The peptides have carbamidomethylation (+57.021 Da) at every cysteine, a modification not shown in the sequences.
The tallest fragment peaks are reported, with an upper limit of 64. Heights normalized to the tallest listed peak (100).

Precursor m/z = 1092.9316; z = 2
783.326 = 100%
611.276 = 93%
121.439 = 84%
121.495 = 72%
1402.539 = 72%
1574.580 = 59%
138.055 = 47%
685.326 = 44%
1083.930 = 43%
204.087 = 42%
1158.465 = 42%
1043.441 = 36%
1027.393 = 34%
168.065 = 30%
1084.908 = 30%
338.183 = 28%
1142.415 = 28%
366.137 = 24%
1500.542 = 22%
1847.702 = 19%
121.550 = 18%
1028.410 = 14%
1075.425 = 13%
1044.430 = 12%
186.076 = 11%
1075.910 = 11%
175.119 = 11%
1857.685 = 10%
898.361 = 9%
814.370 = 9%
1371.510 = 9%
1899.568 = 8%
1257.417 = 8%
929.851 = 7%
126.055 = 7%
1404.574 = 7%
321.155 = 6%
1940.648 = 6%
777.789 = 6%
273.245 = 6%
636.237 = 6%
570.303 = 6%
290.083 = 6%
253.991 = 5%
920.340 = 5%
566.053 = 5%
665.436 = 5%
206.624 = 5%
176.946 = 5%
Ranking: {"VQGREDENDDEDGDSGEYR": "99%"}
Error: +0.5 ppm
Cleavages seen: 10 of 18
Explained peaks: 175.119: y1 | 338.183: y2 | 611.276: y5 | 783.326: y7 | 898.361: y8 | 1027.393: y9 | 1142.415: y10 | 1371.510: y12 | 1500.542: y13 | 570.303: b5 | 685.326: b6 | 814.370: b7 | 1043.441: b9 | 1158.465: b10 | 1402.539: b12 | 1574.580: b14 | 1847.702: b17 | 321.155: y2-NH3 | 1083.930: precursor-H2O 2+

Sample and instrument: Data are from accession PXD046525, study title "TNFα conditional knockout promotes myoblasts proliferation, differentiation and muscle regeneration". The sample comes from Mus musculus. The sample: material: primary myoblasts; genotype: floxed control (Tnf flox); time: 2 days differentiation; extract: cytoplasmic protein fraction. Peptides were produced with trypsin as the protease. The peptide ions were fragmented by HCD; the mass spectrometer was Orbitrap Exploris 480.